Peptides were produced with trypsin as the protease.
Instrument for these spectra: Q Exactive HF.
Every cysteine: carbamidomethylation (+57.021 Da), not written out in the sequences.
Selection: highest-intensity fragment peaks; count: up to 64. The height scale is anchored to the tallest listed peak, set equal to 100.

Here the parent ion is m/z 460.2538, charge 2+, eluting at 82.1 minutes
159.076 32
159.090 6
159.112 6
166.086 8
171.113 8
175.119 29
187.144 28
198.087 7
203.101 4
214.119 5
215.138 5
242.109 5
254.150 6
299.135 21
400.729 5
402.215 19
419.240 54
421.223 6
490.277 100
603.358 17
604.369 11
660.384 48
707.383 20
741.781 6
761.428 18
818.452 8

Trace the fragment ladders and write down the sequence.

In neutral form, the 2+ precursor at m/z 460.2538 has a mass of 918.493 Da.

The y series goes from the C-terminus, and its starting value is water plus a proton (19.018):
y1 175.119: +156.101 = R
y3 419.240: +244.121 = a gap that may be F + P, or L/I + M (this step gives no order)
y4 490.277: +71.037 = A
y5 603.358: +113.081 = L/I
y6 660.384: +57.026 = G
y7 761.428: +101.044 = T
y8 818.452: +57.024 = G
Mass difference, last y ion to MH+: 101.05 = T

These steps get as far as TGTGLA<gap 244.121>R, leaving the gaps open. Each L may be isoleucine.

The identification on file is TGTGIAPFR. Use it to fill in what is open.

244.121 = PF (calculated 244.121)
Peptide mass: 918.492 Da (calculated).

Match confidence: 0.99
Identified fragments: 490.277 is y4 | 419.240 is y3 | 660.384 is y6 | 159.076 is b2 | 175.119 is y1 | 299.135 is b4-H2O | 402.215 is y3-NH3 | 761.428 is y7 | 603.358 is y5 | 818.452 is y8 | 171.113 is GI internal